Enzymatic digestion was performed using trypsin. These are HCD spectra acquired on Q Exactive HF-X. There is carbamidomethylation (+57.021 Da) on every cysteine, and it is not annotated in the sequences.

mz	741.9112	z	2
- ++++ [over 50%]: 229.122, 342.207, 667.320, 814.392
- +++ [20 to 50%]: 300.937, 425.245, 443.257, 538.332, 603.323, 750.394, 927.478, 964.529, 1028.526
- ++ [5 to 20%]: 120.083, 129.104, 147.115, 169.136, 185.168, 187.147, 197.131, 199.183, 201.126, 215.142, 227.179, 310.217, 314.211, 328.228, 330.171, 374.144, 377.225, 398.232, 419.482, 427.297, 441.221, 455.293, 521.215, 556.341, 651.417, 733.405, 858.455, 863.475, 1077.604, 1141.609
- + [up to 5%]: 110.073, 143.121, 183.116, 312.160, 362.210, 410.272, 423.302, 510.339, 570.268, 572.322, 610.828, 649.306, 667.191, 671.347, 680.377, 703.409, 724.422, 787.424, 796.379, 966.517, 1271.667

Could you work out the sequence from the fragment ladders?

With a charge of 2+, the precursor at m/z 741.9112 amounts to 1481.808 Da as a neutral molecule.

Series: y; read from: C-terminus; start: water plus a proton (19.018):
y1 147.115: +128.097 = K
y3 441.221: +294.106 = a mass that would fit F + M(+15.99), or M + Y
y4 570.268: +129.047 = E
y5 667.320: +97.052 = P
y6 814.392: +147.072 = F
y7 927.478: +113.086 = L/I
y8 1028.526: +101.048 = T
y9 1141.609: +113.083 = L/I
Subtract the last y ion from the whole peptide (MH+): 341.21 = residues not identified by this step

Reading the b ions from the N-terminus, with a proton (1.007) as the start:
b2 229.122: +228.115 = a mass that would fit D + L/I, or E + V
b3 342.207: +113.085 = L/I
b4 455.293: +113.086 = L/I
b5 556.341: +101.048 = T

So far the sequence reads {228.115}LLTLFPE{294.106}K, with masses in place of the unread parts. Leu and Ile weigh the same, so both are written L.

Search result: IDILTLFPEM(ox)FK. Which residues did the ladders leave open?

- ID: calculated 228.111, observed 228.115
- M(ox)F: calculated 294.104, observed 294.106
Peptide mass: 1481.784 Da (calculated).

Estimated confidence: 99%
Ions assigned: y1 at 147.115, y3 at 441.221, y4 at 570.268, y5 at 667.320, y6 at 814.392, y7 at 927.478, y8 at 1028.526, y9 at 1141.609, b2 at 229.122, b3 at 342.207, b4 at 455.293, b5 at 556.341, y1-H2O at 129.104, y3-CH4SO at 377.225, y5-CH4SO at 603.323, y5-H2O at 649.306, y6-CH4SO at 750.394, y6-H2O at 796.379, y7-CH4SO at 863.475, y8-CH4SO at 964.529, b5-H2O at 538.332, b6-H2O at 651.417, a2 at 201.126, a3 at 314.211, a4 at 427.297, LT-CO internal at 187.147, LT-H2O internal at 197.131, IL-CO internal at 199.183, LT internal at 215.142, IL internal at 227.179, ILT-H2O internal at 310.217, ILT internal at 328.228, TLF internal at 362.210, PEM(ox) internal at 374.144, DILT internal at 443.257, FPEM(ox) internal at 521.215, F immonium at 120.083